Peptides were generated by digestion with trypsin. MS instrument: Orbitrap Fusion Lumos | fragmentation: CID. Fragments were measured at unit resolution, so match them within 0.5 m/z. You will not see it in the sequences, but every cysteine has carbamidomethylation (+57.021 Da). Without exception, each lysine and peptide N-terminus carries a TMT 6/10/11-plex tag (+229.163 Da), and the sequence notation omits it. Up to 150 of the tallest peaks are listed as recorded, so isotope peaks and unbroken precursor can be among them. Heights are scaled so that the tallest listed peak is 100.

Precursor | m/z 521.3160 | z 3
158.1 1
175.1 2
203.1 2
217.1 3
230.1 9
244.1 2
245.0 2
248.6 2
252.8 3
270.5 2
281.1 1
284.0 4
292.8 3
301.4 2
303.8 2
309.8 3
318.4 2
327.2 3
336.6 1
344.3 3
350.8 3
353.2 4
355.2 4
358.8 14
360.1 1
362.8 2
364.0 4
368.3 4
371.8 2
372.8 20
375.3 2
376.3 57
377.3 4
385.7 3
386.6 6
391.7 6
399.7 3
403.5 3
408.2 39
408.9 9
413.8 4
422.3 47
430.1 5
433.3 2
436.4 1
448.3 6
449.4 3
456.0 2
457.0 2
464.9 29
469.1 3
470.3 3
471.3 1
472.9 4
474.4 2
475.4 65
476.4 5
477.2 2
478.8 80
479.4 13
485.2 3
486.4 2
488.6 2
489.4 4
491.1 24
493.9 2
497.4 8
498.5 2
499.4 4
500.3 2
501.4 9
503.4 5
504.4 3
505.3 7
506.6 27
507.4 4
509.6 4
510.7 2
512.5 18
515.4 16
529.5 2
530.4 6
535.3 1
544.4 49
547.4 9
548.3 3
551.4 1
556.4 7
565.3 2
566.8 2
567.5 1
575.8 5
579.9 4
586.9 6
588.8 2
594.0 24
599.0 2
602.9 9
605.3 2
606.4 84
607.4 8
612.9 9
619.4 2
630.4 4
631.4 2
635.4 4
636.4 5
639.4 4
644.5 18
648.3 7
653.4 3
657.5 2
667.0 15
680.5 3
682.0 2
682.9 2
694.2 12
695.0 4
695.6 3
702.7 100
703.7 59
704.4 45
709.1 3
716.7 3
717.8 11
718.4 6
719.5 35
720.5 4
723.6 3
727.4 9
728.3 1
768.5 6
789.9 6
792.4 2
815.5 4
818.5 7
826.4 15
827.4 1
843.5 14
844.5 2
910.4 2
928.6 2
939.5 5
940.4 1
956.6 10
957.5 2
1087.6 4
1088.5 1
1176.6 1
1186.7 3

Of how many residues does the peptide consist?
Residues: 9.

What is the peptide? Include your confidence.
RPTCVIMVK, very strong, 99%

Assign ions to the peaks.
372.8 b4^2+, 376.3 y1, 377.3 y1 iso1, 422.3 b5^2+, 475.4 y2, 476.4 y2 iso1, 478.8 b6^2+, 515.4 p-H2O^3+, 544.4 b7^2+, 556.4 a3, 594.0 b8^2+, 606.4 y3, 607.4 y3 iso1, 719.5 y4, 720.5 y4 iso1, 727.4 b4-NH3, 728.3 b4-NH3 iso1, 818.5 y5, 843.5 b5, 844.5 b5 iso1, 956.6 b6, 957.5 b6 iso1, 1087.6 b7, 1088.5 b7 iso1, 1186.7 b8

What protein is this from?
H/ACA ribonucleoprotein complex subunit 2 (NHP2, Q9NX24), residues 122 to 130.

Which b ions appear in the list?
b4, b5, b6, b7 and b8.

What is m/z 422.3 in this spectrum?
The ion at m/z 422.3 is b5^2+, corresponding to the first 5 residues (RPTCV), charge 2+.

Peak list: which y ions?
y1, y2, y3, y4 and y5.